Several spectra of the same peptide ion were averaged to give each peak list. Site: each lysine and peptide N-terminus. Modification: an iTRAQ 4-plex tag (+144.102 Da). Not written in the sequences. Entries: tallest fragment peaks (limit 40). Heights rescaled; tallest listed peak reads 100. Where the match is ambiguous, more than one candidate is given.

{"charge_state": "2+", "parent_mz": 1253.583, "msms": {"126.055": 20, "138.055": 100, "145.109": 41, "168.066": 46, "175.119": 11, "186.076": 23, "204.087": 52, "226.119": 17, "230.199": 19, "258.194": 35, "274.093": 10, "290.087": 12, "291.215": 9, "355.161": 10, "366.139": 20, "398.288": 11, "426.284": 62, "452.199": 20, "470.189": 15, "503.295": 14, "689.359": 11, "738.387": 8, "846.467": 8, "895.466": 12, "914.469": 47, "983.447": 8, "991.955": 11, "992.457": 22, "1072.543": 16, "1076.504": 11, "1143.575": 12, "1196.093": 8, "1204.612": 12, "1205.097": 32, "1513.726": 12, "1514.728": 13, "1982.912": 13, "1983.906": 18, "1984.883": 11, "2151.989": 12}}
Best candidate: LPAPQEDT(+79.97)ASEAGTPQGEVQTR (0.55) or LPAPQEDTAS(+79.97)EAGTPQGEVQTR (0.45)
Explained peaks (top candidate):
145.109	tag ion
175.119	y1+
226.119	internal PQ
230.199	a1+
258.194	b1+
355.161	internal PQE
398.288	a3+
426.284	b3+
470.189	internal PQED
503.295	y4+
689.359	y6+
895.466	b7+
914.469	y8+
991.955	y19-H3PO4++
992.457	y19-H3PO4++ isotope
1072.543	y10+
1143.575	y11+
1204.612	precursor-H3PO4++
1205.097	precursor-H3PO4++ isotope
1513.726	y15-H3PO4+
1514.728	y15-H3PO4+ isotope
1982.912	y19-H3PO4+
1983.906	y19-H3PO4+ isotope
1984.883	y19-H3PO4+ 2nd isotope

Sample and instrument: Material from Mus musculus was analysed. Fragmentation by HCD.